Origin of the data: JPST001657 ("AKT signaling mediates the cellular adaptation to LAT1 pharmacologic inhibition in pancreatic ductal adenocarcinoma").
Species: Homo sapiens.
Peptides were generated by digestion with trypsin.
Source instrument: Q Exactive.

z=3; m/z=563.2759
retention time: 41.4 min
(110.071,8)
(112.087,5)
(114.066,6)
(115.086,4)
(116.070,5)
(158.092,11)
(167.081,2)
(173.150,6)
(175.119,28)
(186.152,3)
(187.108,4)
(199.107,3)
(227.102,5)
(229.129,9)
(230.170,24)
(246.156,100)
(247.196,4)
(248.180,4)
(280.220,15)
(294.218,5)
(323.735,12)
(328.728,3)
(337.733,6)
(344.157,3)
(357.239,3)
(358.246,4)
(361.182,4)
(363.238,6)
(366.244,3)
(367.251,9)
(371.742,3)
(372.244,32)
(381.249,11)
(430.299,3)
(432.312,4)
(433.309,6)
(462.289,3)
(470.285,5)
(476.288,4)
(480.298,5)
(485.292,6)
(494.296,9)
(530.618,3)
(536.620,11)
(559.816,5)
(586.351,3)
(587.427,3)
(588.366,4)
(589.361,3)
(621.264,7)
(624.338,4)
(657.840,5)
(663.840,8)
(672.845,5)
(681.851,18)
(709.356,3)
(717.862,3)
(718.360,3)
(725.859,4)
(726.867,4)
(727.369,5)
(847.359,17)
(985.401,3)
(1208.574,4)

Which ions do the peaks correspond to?
175.119 y1 +R | 246.156 y2 +A | 361.182 y3 +D | 621.264 y5 +ME | 847.359 y7 +PE | 587.427 b1 +[+229.1629]-K[+229.1629] | 294.218 b1^2 | 337.733 b2^2 +S | 158.092 y1-NH3 | 229.129 y2-NH3 | 344.157 y3-NH3 | 328.728 b2-H2O^2 | 372.244 b3-H3PO4^2 | 485.292 b5-H3PO4^2 | 672.845 b8-H3PO4^2 | 530.618 parent-H3PO4^3 | 199.107 internal PE-CO | 227.102 internal PE | 112.087 immonium R-NH3 | 230.170 cleaved tag

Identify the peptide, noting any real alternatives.
[+229.1629]-K[+229.1629]SS[+79.9663]PEMEDAR (prob. 0.90) or [+229.1629]-K[+229.1629]S[+79.9663]SPEMEDAR (prob. 0.10)
These differ only in where the modification sits.

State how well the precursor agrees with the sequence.
The calculated m/z equals 563.2757; accordingly, the error equals +0.3 ppm.

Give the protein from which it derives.
Msx2-interacting protein (SPEN, Q96T58), residues 1004 to 1013.

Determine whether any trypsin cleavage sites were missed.
1 missed: after K1.

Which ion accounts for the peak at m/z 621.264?
At m/z 621.264: y5, corresponding to the last 5 residues (MEDAR), charge 1+.